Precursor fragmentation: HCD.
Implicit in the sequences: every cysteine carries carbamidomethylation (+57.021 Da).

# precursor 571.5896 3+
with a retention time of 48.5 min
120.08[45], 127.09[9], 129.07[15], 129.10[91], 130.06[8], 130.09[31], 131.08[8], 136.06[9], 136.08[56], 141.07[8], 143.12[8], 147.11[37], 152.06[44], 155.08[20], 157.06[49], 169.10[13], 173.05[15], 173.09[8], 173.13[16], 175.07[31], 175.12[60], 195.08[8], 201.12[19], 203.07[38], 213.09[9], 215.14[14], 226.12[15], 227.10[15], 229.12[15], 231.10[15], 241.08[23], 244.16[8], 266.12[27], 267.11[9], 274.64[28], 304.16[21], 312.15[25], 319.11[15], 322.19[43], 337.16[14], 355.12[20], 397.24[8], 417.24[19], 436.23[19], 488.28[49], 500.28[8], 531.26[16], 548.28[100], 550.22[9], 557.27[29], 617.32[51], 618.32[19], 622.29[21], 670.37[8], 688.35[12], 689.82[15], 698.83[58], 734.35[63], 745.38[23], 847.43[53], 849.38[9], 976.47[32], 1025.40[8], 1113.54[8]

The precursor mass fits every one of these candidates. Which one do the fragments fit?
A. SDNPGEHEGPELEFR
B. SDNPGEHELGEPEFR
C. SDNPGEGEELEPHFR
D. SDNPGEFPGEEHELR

B fits best.

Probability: 0.99
Peaks accounted for: 548.28 y4+, 734.35 y6+, 175.12 y1+, 698.83 y12++, 847.43 y7+, 120.08 F immonium, 322.19 y2+, 203.07 b2+, 976.47 y8+, 175.07 a2+, 557.27 y9++, 274.64 y4++, 531.26 y4-NH3+, 226.12 y3++, 689.82 y12-H2O++, 550.22 int PGEHE, 1113.54 y9+